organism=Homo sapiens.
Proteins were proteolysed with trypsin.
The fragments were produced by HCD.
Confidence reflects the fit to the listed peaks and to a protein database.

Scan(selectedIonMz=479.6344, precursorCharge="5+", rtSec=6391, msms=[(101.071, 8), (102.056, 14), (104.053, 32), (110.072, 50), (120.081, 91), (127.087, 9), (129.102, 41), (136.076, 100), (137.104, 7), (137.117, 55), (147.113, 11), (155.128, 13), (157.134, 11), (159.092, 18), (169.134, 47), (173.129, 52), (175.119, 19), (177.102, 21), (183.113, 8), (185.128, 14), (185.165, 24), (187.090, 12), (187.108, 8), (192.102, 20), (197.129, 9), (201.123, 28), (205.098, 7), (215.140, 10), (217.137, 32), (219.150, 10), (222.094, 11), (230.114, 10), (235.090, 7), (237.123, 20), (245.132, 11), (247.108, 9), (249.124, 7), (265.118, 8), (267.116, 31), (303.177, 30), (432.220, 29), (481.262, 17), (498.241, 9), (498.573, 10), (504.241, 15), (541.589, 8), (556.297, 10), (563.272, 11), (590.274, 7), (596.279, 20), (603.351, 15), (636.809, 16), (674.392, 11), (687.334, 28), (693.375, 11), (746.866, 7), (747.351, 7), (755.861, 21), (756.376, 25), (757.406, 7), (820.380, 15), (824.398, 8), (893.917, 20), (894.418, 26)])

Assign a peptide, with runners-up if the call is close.
IMYTVFEHTFHVREGDEQR
Certainty: secure

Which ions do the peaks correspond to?
136.076 (Y immonium) | 120.081 (F immonium) | 173.129 (internal-TV-CO) | 110.072 (H immonium) | 217.137 (a(2)+) | 104.053 (M immonium) | 303.177 (y(2)+) | 432.220 (y(3)+) | 201.123 (internal-TV) | 687.334 (y(11)++) | 894.418 (y(14)++ isotope) | 755.861 (y(12)++) | 893.917 (y(14)++) | 596.279 (y(14)+++) | 175.119 (y(1)+) | 636.809 (y(10)++) | 820.380 (y(13)++) | 504.241 (y(12)+++) | 102.056 (E immonium) | 245.132 (b(2)+) | 563.272 (y(9)++) | 265.118 (y(4)-H2O++) | 183.113 (internal-TV-H2O) | 101.071 (Q immonium) | 249.124 (internal-TF) | 747.351 (y(12)-NH3++)

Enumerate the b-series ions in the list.
b2.

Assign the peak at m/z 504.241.
m/z 504.241 is y(12)+++: the last 12 residues (HTFHVREGDEQR), charge 3+.